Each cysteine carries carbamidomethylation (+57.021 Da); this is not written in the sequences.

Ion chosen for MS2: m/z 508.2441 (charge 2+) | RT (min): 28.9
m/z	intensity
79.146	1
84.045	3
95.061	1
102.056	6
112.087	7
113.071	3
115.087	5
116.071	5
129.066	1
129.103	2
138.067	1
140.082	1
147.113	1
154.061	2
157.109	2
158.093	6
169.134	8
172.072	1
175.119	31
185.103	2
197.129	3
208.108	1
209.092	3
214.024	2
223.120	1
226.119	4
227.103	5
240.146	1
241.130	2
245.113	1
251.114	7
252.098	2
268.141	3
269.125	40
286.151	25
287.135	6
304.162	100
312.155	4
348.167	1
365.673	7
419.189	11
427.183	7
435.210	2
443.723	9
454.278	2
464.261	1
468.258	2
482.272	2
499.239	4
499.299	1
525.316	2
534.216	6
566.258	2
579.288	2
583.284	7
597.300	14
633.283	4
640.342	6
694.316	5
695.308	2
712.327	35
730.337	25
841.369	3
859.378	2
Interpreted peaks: y1 +R at 175.12, y2 +E at 304.16, y3 +D at 419.19, y4 +D at 534.22, y5 +V at 633.28, y6 +P at 730.34, y6++ at 365.67, y7++ +R at 443.72, b2 +ER at 286.15, b4 +PV at 482.27, b5 +D at 597.30, b6 +D at 712.33, b7 +E at 841.37, y1-H2O at 157.11, y1-NH3 at 158.09, y2-NH3 at 287.14, y7-NH3++ at 435.21, b2-H2O at 268.14, b2-NH3 at 269.13, b4-H2O at 464.26, b5-H2O at 579.29, b6-H2O at 694.32, a1 at 102.06, a4 at 454.28, precursor-H2O++ at 499.24, int(PV-CO) at 169.13, int(PV) at 197.13, int(PVD) at 312.16, int(PVDD) at 427.18, int(RPVD) at 468.26, imm. E-H2O at 84.05, imm. R-NH3 at 112.09
Candidate: ERPVDDER, firm, 99%
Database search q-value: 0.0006
Organism: Staphylococcus aureus
Measured neutral mass: 1014.474 Da

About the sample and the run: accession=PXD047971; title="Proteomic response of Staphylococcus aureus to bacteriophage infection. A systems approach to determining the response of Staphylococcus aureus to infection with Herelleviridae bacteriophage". Source species: Staphylococcus aureus. Cells were lysed with lysostaphin and deoxycholate, reduced with TCEP, alkylated with chloroacetamide, precipitated with chloroform-methanol, digested with trypsin and desalted on C18. Analysis was by nanoLC reversed-phase C18 on a Q Exactive HF-X with nano-ESI. Sample conditions: strain: SA191REV (sequence type 239); material: cells; medium: LB. The protease here was trypsin.